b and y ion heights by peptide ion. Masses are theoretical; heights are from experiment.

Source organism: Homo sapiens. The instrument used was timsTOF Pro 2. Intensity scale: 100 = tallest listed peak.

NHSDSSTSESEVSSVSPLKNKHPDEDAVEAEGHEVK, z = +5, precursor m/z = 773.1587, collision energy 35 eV
349.677 ... 64 [y6^2]
385.196 ... 64 [y7^2]
449.717 ... 52 [y8^2]
454.168 ... 43 [b4]
473.181 ... 13 [b9^2]
512.283 ... 33 [y4]
516.697 ... 42 [b10^2]
534.770 ... 40 [y10^2]
541.200 ... 29 [b5]
569.304 ... 42 [y5]
581.218 ... 51 [b11^2]
628.232 ... 23 [b6]
630.752 ... 51 [b12^2]
674.268 ... 79 [b13^2]
698.347 ... 30 [y6]
717.784 ... 67 [b14^2]
729.280 ... 50 [b7]
762.844 ... 47 [y14^2]
769.384 ... 61 [y7]
816.312 ... 32 [b8]
831.374 ... 32 [y15^2]
898.427 ... 58 [y8]
945.354 ... 45 [b9]
952.443 ... 38 [y17^2]
997.495 ... 16 [y9]
1016.490 ... 57 [y18^2]
1032.386 ... 31 [b10]
1073.032 ... 62 [y19^2]
1121.559 ... 38 [y20^2]
1161.429 ... 100 [b11]
1169.549 ... 38 [b22^2]
1183.559 ... 24 [y11]
1258.125 ... 56 [y23^2]

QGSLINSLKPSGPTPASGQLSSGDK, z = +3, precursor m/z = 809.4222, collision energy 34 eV
386.203 ... 58 [b4]
499.287 ... 100 [b5]
523.759 ... 80 [y11^2]
606.309 ... 26 [y6]
613.330 ... 23 [b6]
651.320 ... 47 [y14^2]
690.878 ... 65 [b14^2]
734.368 ... 43 [y7]
743.363 ... 46 [y16^2]
791.389 ... 45 [y8]
807.410 ... 68 [y17^2]
813.446 ... 29 [b8]
863.952 ... 48 [y18^2]
878.421 ... 51 [y9]
907.468 ... 51 [y19^2]
941.541 ... 28 [b9]
949.458 ... 25 [y10]
964.490 ... 83 [y20^2]
1021.032 ... 14 [y21^2]
1046.511 ... 39 [y11]
1121.090 ... 80 [y23^2]
1140.577 ... 44 [b24^2]
1147.559 ... 6 [y12]
1380.748 ... 6 [b14]

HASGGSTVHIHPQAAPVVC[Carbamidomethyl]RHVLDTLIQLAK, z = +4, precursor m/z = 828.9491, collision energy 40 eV
209.103 ... 41 [b2]
417.696 ... 28 [b9^2]
474.238 ... 50 [b10^2]
542.768 ... 100 [b11^2]
591.294 ... 34 [b12^2]
697.326 ... 23 [b8]
703.928 ... 37 [y12^2]
726.361 ... 29 [b15^2]
786.508 ... 24 [y7]
824.421 ... 20 [b17^2]
834.385 ... 24 [b9]
931.538 ... 35 [y16^2]
947.469 ... 24 [b10]
967.056 ... 38 [y17^2]
1066.604 ... 50 [y19^2]
1084.528 ... 17 [b11]
1115.130 ... 31 [y20^2]
1183.660 ... 28 [y21^2]
1250.747 ... 19 [y11]

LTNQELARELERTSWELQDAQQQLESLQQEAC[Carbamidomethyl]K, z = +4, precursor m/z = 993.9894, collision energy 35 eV
307.143 ... 53 [y2]
378.181 ... 47 [y3]
382.174 ... 49 [y6^2]
438.716 ... 56 [y7^2]
482.232 ... 39 [y8^2]
507.223 ... 43 [y4]
603.295 ... 100 [y10^2]
635.282 ... 31 [y5]
667.324 ... 49 [y11^2]
727.392 ... 49 [b12^2]
731.354 ... 39 [y12^2]
763.340 ... 34 [y6]
876.424 ... 17 [y7]
914.471 ... 28 [b15^2]
963.456 ... 61 [y8]
1092.499 ... 16 [y9]
1099.564 ... 38 [b18^2]
1157.077 ... 38 [b19^2]
1192.596 ... 42 [b20^2]
1205.583 ... 27 [y10]
1256.625 ... 33 [b21^2]
1333.642 ... 21 [y11]
1441.226 ... 57 [b24^2]
1461.700 ... 13 [y12]

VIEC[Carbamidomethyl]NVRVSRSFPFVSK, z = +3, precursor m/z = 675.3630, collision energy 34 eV
577.334 ... 35 [y5]
655.372 ... 20 [y11^2]
724.377 ... 38 [b12^2]
811.435 ... 33 [y7]
846.438 ... 100 [b14^2]
895.972 ... 42 [b15^2]
906.465 ... 69 [y15^2]
939.488 ... 61 [b16^2]
963.007 ... 18 [y16^2]